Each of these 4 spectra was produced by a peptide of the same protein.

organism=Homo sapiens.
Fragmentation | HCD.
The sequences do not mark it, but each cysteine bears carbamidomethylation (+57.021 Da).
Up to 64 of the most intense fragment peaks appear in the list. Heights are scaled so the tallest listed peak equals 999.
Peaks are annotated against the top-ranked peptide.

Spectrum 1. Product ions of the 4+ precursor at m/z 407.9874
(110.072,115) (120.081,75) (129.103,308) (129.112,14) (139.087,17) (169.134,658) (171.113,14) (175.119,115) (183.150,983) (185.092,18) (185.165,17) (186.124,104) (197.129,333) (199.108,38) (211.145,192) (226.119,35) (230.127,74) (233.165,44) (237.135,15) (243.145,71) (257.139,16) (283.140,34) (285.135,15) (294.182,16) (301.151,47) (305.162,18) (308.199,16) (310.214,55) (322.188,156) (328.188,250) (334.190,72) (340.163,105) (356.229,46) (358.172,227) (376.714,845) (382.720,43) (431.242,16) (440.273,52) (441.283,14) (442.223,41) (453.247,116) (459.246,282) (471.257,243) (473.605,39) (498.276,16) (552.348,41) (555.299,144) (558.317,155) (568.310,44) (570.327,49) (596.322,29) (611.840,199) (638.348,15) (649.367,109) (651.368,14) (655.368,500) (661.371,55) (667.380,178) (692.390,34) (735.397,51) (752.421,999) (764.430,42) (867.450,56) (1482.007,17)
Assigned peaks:
752.421,y6
183.150,a2
376.714,y6 2+
169.134,PV-CO internal
655.368,y5
197.129,PV internal
459.246,y3
328.188,y5 2+
358.172,GGKD internal
611.840,y11 2+
211.145,b2
322.188,y2
558.317,y4
555.299,y10 2+
110.072,imm. H
175.119,y1
186.124,GK internal
120.081,imm. F
230.127,y3 2+
334.190,PVH internal
243.145,GGK internal
867.450,y7
310.214,IPV internal
661.371,y12 2+
735.397,y6-NH3
301.151,GKD internal
356.229,LGGK internal
552.348,PVLGGK internal
442.223,y3-NH3
473.605,y13 3+
305.162,y2-NH3
257.139,HF-CO internal
498.276,y8 2+
431.242,PPVH internal
294.182,PPV internal
308.199,b3
237.135,VH internal
285.135,HF internal
638.348,y5-NH3
171.113,LG internal
Rank 1: PIPVLGGKDPPVHFR
Est. probability: 99%

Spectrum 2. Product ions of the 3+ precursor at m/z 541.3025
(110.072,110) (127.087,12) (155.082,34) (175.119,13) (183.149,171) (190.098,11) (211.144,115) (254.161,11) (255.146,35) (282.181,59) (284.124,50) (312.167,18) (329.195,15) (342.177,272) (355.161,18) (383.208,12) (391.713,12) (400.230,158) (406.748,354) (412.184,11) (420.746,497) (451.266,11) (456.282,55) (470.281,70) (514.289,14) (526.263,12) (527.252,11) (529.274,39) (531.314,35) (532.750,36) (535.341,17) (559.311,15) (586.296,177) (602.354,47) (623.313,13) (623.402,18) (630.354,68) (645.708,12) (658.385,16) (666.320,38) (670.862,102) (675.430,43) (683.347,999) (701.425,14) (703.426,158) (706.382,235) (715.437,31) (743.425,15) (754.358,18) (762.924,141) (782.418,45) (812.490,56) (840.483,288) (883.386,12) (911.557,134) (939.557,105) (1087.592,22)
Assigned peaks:
683.347,y7
420.746,b8 2+
840.483,b8
342.177,y7 2+
706.382,y14 2+
586.296,y6
183.149,a2
703.426,b7
400.230,y4
762.924,y15 2+
911.557,a9
211.144,b2
110.072,imm. H
939.557,b9
670.862,y13 2+
470.281,b9 2+
282.181,b3
812.490,a8
284.124,PGE internal
782.418,y8
675.430,a7
529.274,y5
666.320,y7-NH3
255.146,y2-NH3
155.082,PG internal
312.167,y3-NH3
355.161,PGEA internal
535.341,b5
559.311,PRPAH internal
329.195,y3
175.119,y1
391.713,y8 2+
127.087,PG-CO internal
383.208,y4-NH3
254.161,y2-H2O
412.184,PGEAG internal
Rank 1: PLAPRPAHVPGEAGPR
Est. probability: 99%

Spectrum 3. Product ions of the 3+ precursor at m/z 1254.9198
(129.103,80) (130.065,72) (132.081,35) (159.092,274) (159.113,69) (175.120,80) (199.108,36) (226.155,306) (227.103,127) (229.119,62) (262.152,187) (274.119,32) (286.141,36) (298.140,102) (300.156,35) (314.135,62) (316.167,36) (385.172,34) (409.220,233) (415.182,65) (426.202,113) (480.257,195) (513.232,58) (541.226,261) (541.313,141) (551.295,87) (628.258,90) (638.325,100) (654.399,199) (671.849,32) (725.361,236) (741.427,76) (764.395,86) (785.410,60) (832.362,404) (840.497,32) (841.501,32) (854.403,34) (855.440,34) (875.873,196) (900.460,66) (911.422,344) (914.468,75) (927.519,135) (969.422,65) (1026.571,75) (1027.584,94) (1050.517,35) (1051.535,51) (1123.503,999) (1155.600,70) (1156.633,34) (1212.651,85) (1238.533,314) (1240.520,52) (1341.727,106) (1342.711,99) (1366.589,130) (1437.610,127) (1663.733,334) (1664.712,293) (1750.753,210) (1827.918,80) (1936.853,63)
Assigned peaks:
1123.503,y11
832.362,y16 2+
911.422,y9
1663.733,y16
1238.533,y12
226.155,PK internal
159.092,imm. W
541.226,PEAQD internal
725.361,y7
409.220,y3
1750.753,y17
654.399,PKPAFI internal
875.873,y17 2+
480.257,y4
262.152,y2
541.313,PKPAF internal
927.519,b9
1366.589,y13
1437.610,y14
227.103,PE internal
426.202,PEAQ internal
1341.727,b12
298.140,PEA internal
638.325,y6
551.295,y5
764.395,b14 2+
175.120,y1
159.113,a2
415.182,VEGE internal
1936.853,y18
229.119,VE internal
314.135,SPE internal
199.108,PE-CO internal
316.167,PAF internal
286.141,VEG internal
1050.517,b19 2+
300.156,VEA internal
385.172,SPEA internal
854.403,y8
841.501,b8 isotope
840.497,b8
274.119,SW internal
Rank 1: SVPKPAFISWVEGEVEAWSPEAQDPDGESSAAFSR
Est. probability: 99%

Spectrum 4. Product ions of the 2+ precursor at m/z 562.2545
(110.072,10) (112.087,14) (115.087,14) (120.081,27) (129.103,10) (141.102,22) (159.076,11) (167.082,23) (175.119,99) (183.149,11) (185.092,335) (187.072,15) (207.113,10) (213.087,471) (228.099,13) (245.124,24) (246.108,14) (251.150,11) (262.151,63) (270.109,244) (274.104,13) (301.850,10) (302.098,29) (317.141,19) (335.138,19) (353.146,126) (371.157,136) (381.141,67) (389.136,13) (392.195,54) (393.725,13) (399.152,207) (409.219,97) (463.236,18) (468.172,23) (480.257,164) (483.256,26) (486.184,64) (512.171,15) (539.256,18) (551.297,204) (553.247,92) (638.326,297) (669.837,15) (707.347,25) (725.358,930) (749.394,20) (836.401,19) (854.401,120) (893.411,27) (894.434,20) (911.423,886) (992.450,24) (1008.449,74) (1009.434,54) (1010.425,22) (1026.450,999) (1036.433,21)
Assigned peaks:
1026.450,y10
725.358,y7
911.423,y9
213.087,b2
185.092,a2
638.326,y6
270.109,b3
399.152,b4
551.297,y5
480.257,y4
371.157,a4
854.401,y8
175.119,y1
409.219,y3
553.247,prec-H2O 2+
1008.449,y10-H2O
381.141,b4-H2O
486.184,b5
262.151,y2
392.195,y3-NH3
302.098,DGE internal
120.081,imm. F
893.411,y9-H2O
707.347,y7-H2O
245.124,y2-NH3
468.172,b5-H2O
463.236,y4-NH3
187.072,GE internal
112.087,imm. R-NH3
246.108,SSA internal
228.099,SSA-H2O internal
274.104,GES internal
159.076,SA internal
Rank 1: PDGESSAAFSR
Est. probability: 99%

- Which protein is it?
  Zinc finger protein 785 (ZNF785, A8K8V0).

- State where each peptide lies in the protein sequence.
  PLAPRPAHVPGEAGPR (4-19), SVPKPAFISWVEGEVEAWSPEAQDPDGESSAAFSR (71-105), PDGESSAAFSR (95-105), PIPVLGGKDPPVHFR (381-395).

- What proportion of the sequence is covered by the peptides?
  The peptides include 66 of the 405 residues of the protein (16%).